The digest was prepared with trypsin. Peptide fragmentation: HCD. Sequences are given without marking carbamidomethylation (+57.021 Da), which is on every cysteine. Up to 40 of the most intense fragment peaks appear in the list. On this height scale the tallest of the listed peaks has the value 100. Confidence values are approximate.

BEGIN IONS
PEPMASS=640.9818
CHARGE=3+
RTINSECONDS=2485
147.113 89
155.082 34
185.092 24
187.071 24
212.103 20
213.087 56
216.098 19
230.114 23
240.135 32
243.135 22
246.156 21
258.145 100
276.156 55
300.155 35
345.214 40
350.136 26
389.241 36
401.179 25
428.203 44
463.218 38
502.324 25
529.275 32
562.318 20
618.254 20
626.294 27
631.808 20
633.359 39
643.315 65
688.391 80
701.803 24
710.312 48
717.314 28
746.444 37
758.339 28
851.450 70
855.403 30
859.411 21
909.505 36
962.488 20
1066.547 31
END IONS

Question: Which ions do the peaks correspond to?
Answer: 147.113 is y1, 276.156 is y2, 389.241 is y3, 502.324 is y4, 688.391 is y6, 851.450 is y7, 1066.547 is y9, 401.179 is b3, 529.275 is b4, 643.315 is b5, 855.403 is b7, 428.203 is b7++, 710.312 is b12++, 258.145 is y2-H2O, 962.488 is y8-NH3, 626.294 is b5-NH3, 701.803 is b12-NH3++, 758.339 is b13-NH3++, 185.092 is internal PD-CO, 187.071 is internal GE, 212.103 is internal NP, 213.087 is internal PD, 216.098 is internal SQ, 243.135 is internal EL, 300.155 is internal GEL, 350.136 is internal YGE, 463.218 is internal YGEL

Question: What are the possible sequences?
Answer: DERKNPDSQYGELIEK
How sure: 0.99